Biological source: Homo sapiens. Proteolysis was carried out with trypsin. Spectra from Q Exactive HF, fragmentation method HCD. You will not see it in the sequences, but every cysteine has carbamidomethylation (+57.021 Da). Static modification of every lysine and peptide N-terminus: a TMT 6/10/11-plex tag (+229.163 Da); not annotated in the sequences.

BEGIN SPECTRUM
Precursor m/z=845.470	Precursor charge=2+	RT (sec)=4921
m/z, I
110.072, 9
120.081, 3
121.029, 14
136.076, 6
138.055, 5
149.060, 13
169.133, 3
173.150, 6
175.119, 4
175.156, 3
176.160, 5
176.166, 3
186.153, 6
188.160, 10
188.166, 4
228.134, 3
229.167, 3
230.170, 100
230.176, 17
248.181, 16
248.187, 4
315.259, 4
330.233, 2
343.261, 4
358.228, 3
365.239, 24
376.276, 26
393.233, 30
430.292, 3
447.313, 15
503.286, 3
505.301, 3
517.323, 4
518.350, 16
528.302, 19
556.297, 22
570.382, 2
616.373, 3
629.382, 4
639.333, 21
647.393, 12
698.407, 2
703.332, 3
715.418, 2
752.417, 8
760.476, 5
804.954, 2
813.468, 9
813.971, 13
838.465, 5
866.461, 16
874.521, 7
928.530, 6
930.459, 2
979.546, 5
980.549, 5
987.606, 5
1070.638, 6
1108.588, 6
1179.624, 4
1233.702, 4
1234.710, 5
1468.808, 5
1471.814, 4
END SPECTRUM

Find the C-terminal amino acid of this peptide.
Lysine, K.

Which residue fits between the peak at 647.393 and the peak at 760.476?
Measured gap 113.083 versus residue mass 113.084: a match to leucine or isoleucine (L/I).

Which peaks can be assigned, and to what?
136.076 immonium Y, 230.170 tag ion, 365.239 a1, 376.276 y1, 393.233 b1, 447.313 y2, 518.350 y3, 528.302 a2, 556.297 b2, 629.382 y4-H2O, 639.333 b3-CH4SO, 647.393 y4, 703.332 b3, 752.417 b4-CH4SO, 760.476 y5, 813.468 precursor-CH4SO^2+, 813.971 precursor-CH4SO^2+ 13C, 866.461 b5-CH4SO, 874.521 y6, 930.459 b5, 979.546 b6-CH4SO, 980.549 b6-CH4SO 13C, 987.606 y7, 1070.638 y8-CH4SO, 1108.588 b7-CH4SO, 1179.624 b8-CH4SO, 1233.702 y9-CH4SO, 1234.710 y9-CH4SO 13C

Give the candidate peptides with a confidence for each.
YYM[+15.9949]LNIEAAK
Assignment confidence: 99%

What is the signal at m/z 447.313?
m/z 447.313: y2, the last 2 residues (AK), charge 1+.

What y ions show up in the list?
y1, y2, y3, y4, y5, y6 and y7.

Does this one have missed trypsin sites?
No.